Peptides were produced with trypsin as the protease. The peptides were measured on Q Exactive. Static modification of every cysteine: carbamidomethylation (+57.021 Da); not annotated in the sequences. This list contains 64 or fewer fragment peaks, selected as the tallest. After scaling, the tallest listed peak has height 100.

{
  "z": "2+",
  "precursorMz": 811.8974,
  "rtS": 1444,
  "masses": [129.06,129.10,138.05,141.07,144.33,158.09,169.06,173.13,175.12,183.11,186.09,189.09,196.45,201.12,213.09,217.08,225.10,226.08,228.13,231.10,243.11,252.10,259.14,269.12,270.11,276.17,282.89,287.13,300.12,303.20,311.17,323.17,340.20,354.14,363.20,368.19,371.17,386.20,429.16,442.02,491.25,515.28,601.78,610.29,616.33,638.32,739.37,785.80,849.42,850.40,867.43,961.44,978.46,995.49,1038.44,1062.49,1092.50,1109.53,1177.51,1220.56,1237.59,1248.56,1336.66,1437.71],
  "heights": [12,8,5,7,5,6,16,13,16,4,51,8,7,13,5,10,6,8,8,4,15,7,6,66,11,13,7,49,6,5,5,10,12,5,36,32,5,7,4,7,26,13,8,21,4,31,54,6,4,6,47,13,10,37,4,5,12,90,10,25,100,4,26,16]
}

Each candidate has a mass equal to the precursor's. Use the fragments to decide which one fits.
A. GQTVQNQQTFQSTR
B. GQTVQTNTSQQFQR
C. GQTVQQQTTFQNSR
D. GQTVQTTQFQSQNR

GQTVQNQQTFQSTR, listed as A. Tally of matched b and y ions: 15 for A, 8 for B, 8 for C and 8 for D.

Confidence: 0.99
Labelled peaks:
* 1237.59 = y10
* 1109.53 = y9
* 269.12 = b3-H2O
* 739.37 = y6
* 186.09 = b2
* 287.13 = b3
* 867.43 = y7
* 995.49 = y8
* 363.20 = y3
* 368.19 = b4-H2O
* 638.32 = y5
* 491.25 = y4
* 1336.66 = y11
* 1220.56 = y10-NH3
* 610.29 = b6-H2O
* 1437.71 = y12
* 169.06 = b2-NH3
* 175.12 = y1
* 243.11 = internal QN
* 173.13 = internal TV-CO
* 276.17 = y2
* 201.12 = internal TV
* 1092.50 = y9-NH3
* 270.11 = b3-NH3
* 978.46 = y8-NH3
* 189.09 = internal ST
* 228.13 = internal VQ
* 386.20 = b4
* 850.40 = y7-NH3
* 158.09 = a2
* 259.14 = a3
* 371.17 = internal QNQ
* 183.11 = internal TV-H2O
* 849.42 = y7-H2O